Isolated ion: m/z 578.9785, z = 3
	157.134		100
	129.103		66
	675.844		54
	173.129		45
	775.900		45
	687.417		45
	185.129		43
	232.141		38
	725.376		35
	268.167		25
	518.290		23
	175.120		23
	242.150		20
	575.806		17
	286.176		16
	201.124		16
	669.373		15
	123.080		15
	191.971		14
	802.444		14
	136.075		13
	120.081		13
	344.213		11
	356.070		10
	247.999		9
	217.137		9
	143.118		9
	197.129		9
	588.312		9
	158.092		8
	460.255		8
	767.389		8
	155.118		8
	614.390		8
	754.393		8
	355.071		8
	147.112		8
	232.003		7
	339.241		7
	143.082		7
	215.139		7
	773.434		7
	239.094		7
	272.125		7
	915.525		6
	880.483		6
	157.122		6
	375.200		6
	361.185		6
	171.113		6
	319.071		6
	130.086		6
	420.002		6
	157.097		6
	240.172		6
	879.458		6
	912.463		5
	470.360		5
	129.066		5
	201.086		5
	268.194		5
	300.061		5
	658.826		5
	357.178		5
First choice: ALTVAEDRYKQVEGR (confidence 0.99)
Modifications: none
Elemental formula: C74H123N23O25
Intensity explained: 58%
Bond coverage: 10 of 14
Observed mass: 1733.914 Da
Annotated peaks:
  136.075 immonium Y
  143.118 internal VA-CO
  157.134 a2
  158.092 y1-NH3
  171.113 internal VA
  173.129 internal TV-CO
  175.120 y1
  185.129 b2
  197.129 internal LT-H2O
  201.086 internal AE
  201.124 internal TV
  215.139 internal LT
  232.141 y2
  268.167 b3-H2O
  286.176 b3
  357.178 internal QVE
  361.185 y3
  460.255 y4
  518.290 y8^2+
  575.806 y9^2+
  588.312 y5
  675.844 y11^2+
  725.376 y12^2+
  767.389 y13-NH3^2+
  775.900 y13^2+
Probably mixed in: AGIIDPTKVSR [z=2] - b2 129.066, b3 242.150, y6 687.417, y7 802.444, y8 915.525

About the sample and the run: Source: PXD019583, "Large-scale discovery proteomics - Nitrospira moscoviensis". Taxon: Nitrospira moscoviensis. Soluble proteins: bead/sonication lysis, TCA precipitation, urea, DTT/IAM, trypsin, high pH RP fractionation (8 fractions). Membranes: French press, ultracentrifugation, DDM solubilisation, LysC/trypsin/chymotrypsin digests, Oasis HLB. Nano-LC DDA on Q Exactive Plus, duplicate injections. The sample: strain: M-1; genome: NZ_CP011801.1; material: cells; medium: NOB mineral salts medium with nitrite; setting: membrane bioreactor, steady state; extract: membrane protein fraction (DDM solubilised). The protein sample was treated with trypsin for digestion.